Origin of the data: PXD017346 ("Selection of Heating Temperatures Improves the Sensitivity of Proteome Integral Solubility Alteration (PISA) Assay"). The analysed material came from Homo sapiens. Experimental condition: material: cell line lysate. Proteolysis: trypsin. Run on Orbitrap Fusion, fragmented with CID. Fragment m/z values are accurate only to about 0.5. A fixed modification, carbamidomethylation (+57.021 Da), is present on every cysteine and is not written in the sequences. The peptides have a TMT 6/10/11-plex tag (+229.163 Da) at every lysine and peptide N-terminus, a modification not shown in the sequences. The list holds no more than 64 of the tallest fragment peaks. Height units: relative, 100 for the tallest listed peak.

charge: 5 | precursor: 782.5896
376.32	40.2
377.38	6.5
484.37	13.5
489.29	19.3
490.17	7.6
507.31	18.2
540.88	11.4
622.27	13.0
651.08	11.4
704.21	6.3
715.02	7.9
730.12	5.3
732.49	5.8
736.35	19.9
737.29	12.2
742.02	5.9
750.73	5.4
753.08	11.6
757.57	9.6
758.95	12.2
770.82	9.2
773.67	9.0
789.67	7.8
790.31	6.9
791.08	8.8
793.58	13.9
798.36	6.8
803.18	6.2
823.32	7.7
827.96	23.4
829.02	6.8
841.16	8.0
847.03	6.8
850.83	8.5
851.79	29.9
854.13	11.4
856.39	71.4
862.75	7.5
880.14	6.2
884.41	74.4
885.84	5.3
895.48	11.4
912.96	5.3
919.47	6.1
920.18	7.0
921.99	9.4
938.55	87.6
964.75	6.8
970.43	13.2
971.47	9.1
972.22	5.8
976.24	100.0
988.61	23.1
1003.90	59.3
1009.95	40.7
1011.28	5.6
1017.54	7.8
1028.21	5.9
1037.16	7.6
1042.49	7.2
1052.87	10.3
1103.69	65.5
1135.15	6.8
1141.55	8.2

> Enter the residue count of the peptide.
Length: 31 residues.

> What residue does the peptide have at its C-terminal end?
It is lysine (K).

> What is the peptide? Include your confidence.
NHSEGGGVIVNNTESILMSYDHVELTFNDMK
P(correct): 0.99

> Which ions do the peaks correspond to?
| m/z | ion |
|---|---|
| 976.24 | b17++ |
| 1009.95 | b26+++ |
| 376.32 | y1 |
| 736.35 | y4 |
| 489.29 | y2-H2O |
| 507.31 | y2 |
| 484.37 | b8++ |
| 622.27 | y3 |
| 737.29 | y4 13C |
| 895.48 | b23+++ |
| 540.88 | b9++ |
| 854.13 | b15-H2O++ |
| 490.17 | y2-H2O 13C |
| 377.38 | y1 13C |
| 919.47 | b16++ |

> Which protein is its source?
WW domain-binding protein 2 (WBP2, Q969T9), residues 6 to 36.

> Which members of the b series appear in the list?
b8, b9, b16, b17, b23 and b26.